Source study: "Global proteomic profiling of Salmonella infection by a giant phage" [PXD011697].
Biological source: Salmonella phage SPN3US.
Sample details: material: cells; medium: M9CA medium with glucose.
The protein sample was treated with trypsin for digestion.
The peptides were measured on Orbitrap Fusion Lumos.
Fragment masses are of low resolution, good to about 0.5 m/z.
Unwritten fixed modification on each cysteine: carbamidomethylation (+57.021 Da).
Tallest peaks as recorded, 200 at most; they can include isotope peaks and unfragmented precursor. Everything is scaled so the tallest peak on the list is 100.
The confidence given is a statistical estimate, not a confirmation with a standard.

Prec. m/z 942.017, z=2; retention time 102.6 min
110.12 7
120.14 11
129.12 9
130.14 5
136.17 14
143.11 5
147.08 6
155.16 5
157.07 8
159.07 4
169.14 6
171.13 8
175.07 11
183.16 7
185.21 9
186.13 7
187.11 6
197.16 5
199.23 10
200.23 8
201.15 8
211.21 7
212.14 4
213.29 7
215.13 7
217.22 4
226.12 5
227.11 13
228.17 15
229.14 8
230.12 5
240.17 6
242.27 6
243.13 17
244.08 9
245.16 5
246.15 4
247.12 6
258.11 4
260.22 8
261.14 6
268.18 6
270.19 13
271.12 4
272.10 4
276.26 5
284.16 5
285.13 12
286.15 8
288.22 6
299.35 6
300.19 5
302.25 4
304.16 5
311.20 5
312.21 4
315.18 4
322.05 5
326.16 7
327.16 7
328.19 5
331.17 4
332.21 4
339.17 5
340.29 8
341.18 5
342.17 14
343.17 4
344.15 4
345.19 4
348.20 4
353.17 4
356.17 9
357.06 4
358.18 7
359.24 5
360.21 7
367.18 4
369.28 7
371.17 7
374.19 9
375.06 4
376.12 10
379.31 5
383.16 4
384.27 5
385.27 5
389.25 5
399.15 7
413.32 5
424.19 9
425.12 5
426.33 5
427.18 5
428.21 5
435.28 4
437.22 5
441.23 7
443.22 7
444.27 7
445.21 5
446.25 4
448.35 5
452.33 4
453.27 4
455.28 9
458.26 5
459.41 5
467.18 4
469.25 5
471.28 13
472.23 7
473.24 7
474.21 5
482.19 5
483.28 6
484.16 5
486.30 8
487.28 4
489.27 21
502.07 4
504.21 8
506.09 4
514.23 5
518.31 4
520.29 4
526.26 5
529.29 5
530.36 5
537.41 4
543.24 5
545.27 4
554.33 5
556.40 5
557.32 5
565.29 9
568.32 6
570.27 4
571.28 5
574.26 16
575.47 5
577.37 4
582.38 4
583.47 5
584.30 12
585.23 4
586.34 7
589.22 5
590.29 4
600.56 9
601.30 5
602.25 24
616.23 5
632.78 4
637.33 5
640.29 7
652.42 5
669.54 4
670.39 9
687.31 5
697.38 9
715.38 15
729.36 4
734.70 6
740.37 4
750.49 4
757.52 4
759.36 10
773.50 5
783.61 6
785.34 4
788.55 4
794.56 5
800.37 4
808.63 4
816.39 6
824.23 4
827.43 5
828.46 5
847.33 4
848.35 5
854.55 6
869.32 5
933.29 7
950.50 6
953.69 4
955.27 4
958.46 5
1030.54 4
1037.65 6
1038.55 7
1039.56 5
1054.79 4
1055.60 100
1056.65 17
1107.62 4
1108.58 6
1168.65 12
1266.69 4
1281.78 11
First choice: LEMDILIPAALEGQITR
Reliability: secure
PTMs: none; Calculated monoisotopic mass: 1882.0234 Da; Matched intensity: 24%; Cleavages seen: 10 of 16; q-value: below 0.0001; Measured neutral mass: 1882.019 Da
Matched peaks: y10 at 1055.60; b5 at 602.25; b4 at 489.27; y10 isotope at 1056.65; b2 at 243.13; y5 or a5 at 574.26; b6 at 715.38; b4-H2O at 471.28; y11 at 1168.65; b5-H2O at 584.30; y1 at 175.07; y12 at 1281.78; b6-H2O at 697.38; b3 at 374.19; b3-H2O at 356.17; y1-H2O at 157.07; a2 at 215.13; y7 at 816.39; b7 at 828.46; y2 at 276.26; y3 at 389.25; b5-H2O isotope at 585.23